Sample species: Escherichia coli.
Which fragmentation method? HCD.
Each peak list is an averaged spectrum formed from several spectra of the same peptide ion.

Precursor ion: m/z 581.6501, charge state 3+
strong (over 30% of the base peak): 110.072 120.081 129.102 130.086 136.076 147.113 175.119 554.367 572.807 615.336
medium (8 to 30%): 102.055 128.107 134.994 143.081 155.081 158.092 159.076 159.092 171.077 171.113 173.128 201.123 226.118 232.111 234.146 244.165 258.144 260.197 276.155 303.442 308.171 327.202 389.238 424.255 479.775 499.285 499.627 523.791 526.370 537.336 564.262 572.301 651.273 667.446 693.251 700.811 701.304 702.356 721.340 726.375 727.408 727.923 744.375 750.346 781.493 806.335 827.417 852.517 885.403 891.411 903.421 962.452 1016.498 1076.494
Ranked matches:
1) KVVNIINAM[+15.9949]EPEIEK (confidence 99%)
Stretches of unproven order: K1-I5, P11-E12
Ions assigned:
- y1, 147.113
- y2, 276.155
- y3, 389.238
- y5, 615.336
- y5^2, 308.171
- y6, 744.375
- y7, 891.411
- y8, 962.452
- y9, 1076.494
- b5, 554.367
- b6, 667.446
- b7, 781.493
- y1-18, 129.102
- y1-17, 130.086
- y2-18, 258.144
- y6-18, 726.375
- y7-64, 827.417
- b4-17, 424.255
- b5-17, 537.336
- a5, 526.370
- internal VNI, 327.202
- immonium E, 102.055